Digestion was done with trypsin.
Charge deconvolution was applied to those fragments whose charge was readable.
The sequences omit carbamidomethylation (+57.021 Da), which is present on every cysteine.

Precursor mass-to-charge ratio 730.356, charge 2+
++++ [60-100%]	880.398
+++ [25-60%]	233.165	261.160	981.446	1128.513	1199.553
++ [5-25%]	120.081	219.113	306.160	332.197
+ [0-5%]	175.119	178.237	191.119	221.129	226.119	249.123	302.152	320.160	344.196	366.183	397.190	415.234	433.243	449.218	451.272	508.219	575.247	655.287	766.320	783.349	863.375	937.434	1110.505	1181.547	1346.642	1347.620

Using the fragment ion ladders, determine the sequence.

With a charge of 2+, the precursor at m/z 730.356 amounts to 1458.697 Da as a neutral molecule.

y ladder from the C-terminus, baseline water + proton = 19.018:
y1 175.119: +156.101 = R
y2 306.160: +131.041 = M
y4 508.219: +202.059 = maybe A + M, or D + S; order not shown
y5 655.287: +147.068 = F
y6 783.349: +128.062 = Q
y7 880.398: +97.049 = P
y8 981.446: +101.048 = T
y9 1128.513: +147.067 = F
y10 1199.553: +71.040 = A
Step from the last y ion to MH+: 260.15 = maybe F + L/I; order not shown

Take a proton (1.007) as the start and read the b series from the N-terminus:
b2 261.160: +260.153 = maybe F + L/I; order not shown
b3 332.197: +71.037 = A

Combined: [260.153]AFTPQF[202.059]MR. These steps give only the mass of each gap.

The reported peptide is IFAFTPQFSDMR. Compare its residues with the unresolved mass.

260.153: IF, 260.152 by calculation
202.059: SD, 202.059 by calculation
Calculated mass 1458.697 Da; observed 1458.697 Da.

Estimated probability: 0.99
Fragment ions:
- 880.398: y7
- 1199.553: y10
- 1128.513: y9
- 261.160: b2
- 981.446: y8
- 233.165: a2
- 306.160: y2
- 332.197: b3
- 120.081: immonium F
- 219.113: internal-FA
- 783.349: y6
- 655.287: y5
- 191.119: internal-FA-CO
- 320.160: internal-AFT
- 226.119: internal-PQ
- 175.119: y1
- 863.375: y7-NH3
- 249.123: internal-FT
- 302.152: internal-AFT-H2O
- 1181.547: y10-H2O
- 575.247: internal-PQFSD
- 508.219: y4
- 366.183: internal-FAF
- 766.320: y6-NH3
- 1110.505: y9-H2O
- 221.129: internal-FT-CO